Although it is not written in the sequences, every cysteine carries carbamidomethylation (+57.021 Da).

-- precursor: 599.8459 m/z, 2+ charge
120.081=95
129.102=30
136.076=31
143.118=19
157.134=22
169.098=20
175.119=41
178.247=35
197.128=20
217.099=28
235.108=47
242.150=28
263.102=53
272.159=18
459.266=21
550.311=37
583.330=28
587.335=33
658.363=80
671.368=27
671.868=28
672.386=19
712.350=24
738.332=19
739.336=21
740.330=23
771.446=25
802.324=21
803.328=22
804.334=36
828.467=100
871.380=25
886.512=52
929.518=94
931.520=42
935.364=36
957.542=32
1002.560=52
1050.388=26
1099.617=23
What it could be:
- VGITGLAQVQGR (strong, 90%)
Molecular formula: C51H91N17O16
Calculated monoisotopic mass: 1197.6830 Da
Bonds covered: 8 of 11
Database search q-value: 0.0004
Order taken from the database: G2-I3, V9-G11
Interpreted peaks: a2 at 129.102, y1 at 175.119, int GLA at 242.150, int GIT at 272.159, y4 at 459.266, y11^2 at 550.311, y5 at 587.335, y6 at 658.363, y7 at 771.446, y8 at 828.467, y9 at 929.518, y11 at 1099.617

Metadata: Biological source: Moorella thermoacetica ATCC 39073. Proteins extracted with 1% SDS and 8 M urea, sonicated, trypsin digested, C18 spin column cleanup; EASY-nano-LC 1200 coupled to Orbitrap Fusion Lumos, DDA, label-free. Recorded for this sample: strain: ATCC 39073. Proteolysis was carried out with trypsin. Instrument and fragmentation method: Orbitrap Fusion Lumos, HCD.